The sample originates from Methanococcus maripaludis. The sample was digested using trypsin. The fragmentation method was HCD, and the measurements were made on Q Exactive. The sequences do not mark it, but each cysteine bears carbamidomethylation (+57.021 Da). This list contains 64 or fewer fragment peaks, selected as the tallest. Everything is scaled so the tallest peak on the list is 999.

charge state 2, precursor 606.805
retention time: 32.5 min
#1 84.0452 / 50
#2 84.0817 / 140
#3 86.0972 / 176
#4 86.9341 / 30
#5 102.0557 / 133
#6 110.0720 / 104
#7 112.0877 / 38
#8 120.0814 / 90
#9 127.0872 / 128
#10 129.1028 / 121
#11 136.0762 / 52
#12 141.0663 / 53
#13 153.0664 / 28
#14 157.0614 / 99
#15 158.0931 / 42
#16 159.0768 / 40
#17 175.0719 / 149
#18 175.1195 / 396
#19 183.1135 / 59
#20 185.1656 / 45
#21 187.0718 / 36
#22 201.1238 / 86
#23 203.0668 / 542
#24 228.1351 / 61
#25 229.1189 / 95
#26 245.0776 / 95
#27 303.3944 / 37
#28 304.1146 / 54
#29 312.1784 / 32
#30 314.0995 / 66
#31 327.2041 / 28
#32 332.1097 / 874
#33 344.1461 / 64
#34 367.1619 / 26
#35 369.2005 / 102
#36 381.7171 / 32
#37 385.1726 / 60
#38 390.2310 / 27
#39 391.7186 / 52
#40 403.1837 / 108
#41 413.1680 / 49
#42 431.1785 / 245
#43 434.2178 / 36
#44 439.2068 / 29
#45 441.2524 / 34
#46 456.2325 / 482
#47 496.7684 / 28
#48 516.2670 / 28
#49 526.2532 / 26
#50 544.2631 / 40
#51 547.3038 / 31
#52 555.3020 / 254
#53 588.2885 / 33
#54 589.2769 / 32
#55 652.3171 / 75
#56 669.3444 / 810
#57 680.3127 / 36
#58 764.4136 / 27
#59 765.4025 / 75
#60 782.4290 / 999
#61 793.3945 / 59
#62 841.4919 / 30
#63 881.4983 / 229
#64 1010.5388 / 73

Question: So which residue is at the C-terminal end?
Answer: The residue is arginine (R).

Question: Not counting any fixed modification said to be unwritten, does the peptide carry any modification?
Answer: Modifications to report: none.

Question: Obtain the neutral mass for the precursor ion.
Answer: A neutral mass of 1211.595 Da follows from (m/z − 1.00728) × 2.

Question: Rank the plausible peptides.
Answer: SDEVLNVSGHR
Est. probability: 0.99

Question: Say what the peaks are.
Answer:
  84.0452 immonium E-H2O
  86.0972 immonium L/I
  102.0557 immonium E
  110.0720 immonium H
  112.0877 immonium R-NH3
  158.0931 y1-NH3+
  175.0719 a2+
  175.1195 y1+
  201.1238 internal EV-CO
  203.0668 b2+
  228.1351 internal LN
  229.1189 internal EV
  245.0776 internal DE
  304.1146 a3+
  312.1784 y2+
  314.0995 b3-H2O+
  327.2041 internal VLN
  332.1097 b3+
  344.1461 internal DEV
  369.2005 y3+
  391.7186 y7++
  403.1837 a4+
  413.1680 b4-H2O+
  431.1785 b4+
  439.2068 y4-NH3+
  441.2524 y8++
  456.2325 y4+
  496.7684 y9-H2O++
  516.2670 a5+
  526.2532 b5-H2O+
  544.2631 b5+
  555.3020 y5+
  652.3171 y6-NH3+
  669.3444 y6+
  764.4136 y7-H2O+
  765.4025 y7-NH3+
  782.4290 y7+
  881.4983 y8+
  1010.5388 y9+

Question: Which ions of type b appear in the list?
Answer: b2, b3, b4 and b5.

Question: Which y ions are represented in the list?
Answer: y1, y2, y3, y4, y5, y6, y7, y8 and y9.

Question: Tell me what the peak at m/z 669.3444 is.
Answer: m/z 669.3444 is due to y6+, that is, the last 6 residues (NVSGHR), charge 1+.

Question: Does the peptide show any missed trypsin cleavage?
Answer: Zero.